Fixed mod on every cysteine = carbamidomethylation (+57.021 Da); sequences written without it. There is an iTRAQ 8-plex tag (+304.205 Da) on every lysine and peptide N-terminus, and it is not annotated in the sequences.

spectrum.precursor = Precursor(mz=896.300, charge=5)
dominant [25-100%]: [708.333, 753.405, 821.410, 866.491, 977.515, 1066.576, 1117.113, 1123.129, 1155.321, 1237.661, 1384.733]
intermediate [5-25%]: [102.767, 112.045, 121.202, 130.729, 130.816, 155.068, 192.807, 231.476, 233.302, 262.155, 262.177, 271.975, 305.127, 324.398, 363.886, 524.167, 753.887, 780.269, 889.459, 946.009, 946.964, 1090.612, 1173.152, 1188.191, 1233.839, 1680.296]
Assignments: 708.33 (y6) | 753.41 (b4) | 821.41 (y7) | 866.49 (b5) | 977.52 (y9) | 1066.58 (b14++) | 1090.61 (y10) | 1117.11 (y21++) | 1123.13 (b15++) | 1237.66 (y11) | 1384.73 (y12)
Call: TFAEIPNGFAAFKEIPAGGLVQLLFFIGVLESSVMR (0.90)
PTMs: only the fixed ones | Formula: C197[13C]14H330N48[15N]2O54S | Theoretical neutral mass: 4476.4745 Da | Matched intensity: 54% | Bonds covered: 10 of 35 | Observed mass: 4476.464 Da

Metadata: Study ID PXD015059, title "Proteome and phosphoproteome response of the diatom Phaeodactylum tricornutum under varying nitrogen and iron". Species of origin: Phaeodactylum tricornutum. Sample conditions: material: cells. The proteins were cleaved with trypsin. The instrument used was LTQ Orbitrap Velos.